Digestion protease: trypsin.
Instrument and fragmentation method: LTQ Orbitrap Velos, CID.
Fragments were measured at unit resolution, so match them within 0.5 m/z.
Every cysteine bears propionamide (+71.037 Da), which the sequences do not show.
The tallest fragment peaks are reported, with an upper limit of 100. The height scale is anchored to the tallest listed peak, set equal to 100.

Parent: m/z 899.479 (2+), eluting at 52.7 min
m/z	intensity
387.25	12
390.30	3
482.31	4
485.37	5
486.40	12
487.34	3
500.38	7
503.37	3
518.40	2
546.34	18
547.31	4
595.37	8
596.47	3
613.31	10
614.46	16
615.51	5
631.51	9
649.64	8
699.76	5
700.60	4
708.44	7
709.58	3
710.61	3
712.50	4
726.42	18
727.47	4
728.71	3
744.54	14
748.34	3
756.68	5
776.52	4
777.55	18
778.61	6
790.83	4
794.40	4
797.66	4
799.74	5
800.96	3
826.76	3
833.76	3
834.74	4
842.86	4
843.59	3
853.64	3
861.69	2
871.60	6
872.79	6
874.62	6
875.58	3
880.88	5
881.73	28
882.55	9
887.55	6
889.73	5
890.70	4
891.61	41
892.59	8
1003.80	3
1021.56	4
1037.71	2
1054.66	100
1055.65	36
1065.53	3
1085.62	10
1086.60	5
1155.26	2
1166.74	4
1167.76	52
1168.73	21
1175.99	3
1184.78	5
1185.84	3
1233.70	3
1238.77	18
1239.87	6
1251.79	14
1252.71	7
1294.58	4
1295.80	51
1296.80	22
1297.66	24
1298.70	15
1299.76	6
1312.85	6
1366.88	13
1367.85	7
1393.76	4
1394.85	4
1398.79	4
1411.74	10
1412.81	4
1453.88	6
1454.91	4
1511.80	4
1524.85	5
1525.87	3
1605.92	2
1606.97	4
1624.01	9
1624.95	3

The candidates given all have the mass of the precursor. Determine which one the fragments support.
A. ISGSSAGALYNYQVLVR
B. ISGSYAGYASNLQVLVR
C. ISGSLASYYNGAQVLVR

A, ISGSSAGALYNYQVLVR. Matches among the b and y ions: 23 for A, 13 for B and 12 for C.

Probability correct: 0.99
Peak assignments: 387.25 = y3 | 485.37 = b6-H2O | 486.40 = y4 | 487.34 = y4 iso1 | 503.37 = b6 | 613.31 = b8-H2O | 614.46 = y5 | 615.51 = y5 iso1 | 631.51 = b8 | 726.42 = b9-H2O | 744.54 = b9 | 777.55 = y6 | 778.61 = y6 iso1 | 874.62 = y7-NH3 | 875.58 = y7-NH3 iso1 | 891.61 = y7 | 892.59 = y7 iso1 | 1021.56 = b11 | 1037.71 = y8-NH3 | 1054.66 = y8 | 1055.65 = y8 iso1 | 1167.76 = y9 | 1168.73 = y9 iso1 | 1184.78 = b12 | 1185.84 = b12 iso1 | 1238.77 = y10 | 1239.87 = y10 iso1 | 1295.80 = y11 | 1296.80 = y11 iso1 | 1312.85 = b13 | 1366.88 = y12 | 1367.85 = y12 iso1 | 1393.76 = b14-H2O | 1411.74 = b14 | 1412.81 = b14 iso1 | 1453.88 = y13 | 1454.91 = y13 iso1 | 1524.85 = b15 | 1525.87 = b15 iso1 | 1605.92 = b16-H2O | 1606.97 = b16-NH3 | 1624.01 = b16 | 1624.95 = b16 iso1